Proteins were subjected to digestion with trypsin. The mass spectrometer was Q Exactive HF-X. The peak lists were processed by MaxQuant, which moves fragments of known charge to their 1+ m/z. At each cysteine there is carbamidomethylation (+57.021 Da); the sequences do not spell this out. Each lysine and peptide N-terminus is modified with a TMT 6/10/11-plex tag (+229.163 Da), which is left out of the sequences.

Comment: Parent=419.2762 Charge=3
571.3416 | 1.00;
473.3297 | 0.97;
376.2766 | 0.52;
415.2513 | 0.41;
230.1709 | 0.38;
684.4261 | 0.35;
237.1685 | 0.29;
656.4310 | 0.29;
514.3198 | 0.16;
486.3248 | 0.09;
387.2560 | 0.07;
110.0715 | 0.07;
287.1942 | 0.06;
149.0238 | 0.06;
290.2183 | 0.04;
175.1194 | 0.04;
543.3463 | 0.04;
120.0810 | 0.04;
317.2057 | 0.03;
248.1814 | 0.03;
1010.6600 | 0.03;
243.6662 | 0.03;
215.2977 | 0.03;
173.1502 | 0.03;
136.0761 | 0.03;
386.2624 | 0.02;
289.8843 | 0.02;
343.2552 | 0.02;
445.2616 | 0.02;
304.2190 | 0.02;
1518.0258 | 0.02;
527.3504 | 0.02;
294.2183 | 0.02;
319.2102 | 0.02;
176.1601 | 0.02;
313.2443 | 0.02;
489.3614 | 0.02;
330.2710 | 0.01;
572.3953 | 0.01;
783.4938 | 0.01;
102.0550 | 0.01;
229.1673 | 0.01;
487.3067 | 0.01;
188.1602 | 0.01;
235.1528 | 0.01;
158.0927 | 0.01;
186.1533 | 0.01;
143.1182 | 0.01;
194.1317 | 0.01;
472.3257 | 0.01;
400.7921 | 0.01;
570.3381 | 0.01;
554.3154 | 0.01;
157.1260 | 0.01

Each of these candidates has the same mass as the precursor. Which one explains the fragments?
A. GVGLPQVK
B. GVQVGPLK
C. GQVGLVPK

C, namely GQVGLVPK. Totals of matched b and y ions: 3 for A, 5 for B and 10 for C.

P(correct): 99%
Labelled peaks: 230.1709 -> intact tag; 237.1685 -> y2 2+; 287.1942 -> b1; 376.2766 -> y1; 387.2560 -> a2; 415.2513 -> b2; 473.3297 -> y2; 486.3248 -> a3; 514.3198 -> b3; 543.3463 -> a4; 554.3154 -> b4-NH3; 571.3416 -> b4; 572.3953 -> y3; 656.4310 -> a5; 684.4261 -> b5; 783.4938 -> b6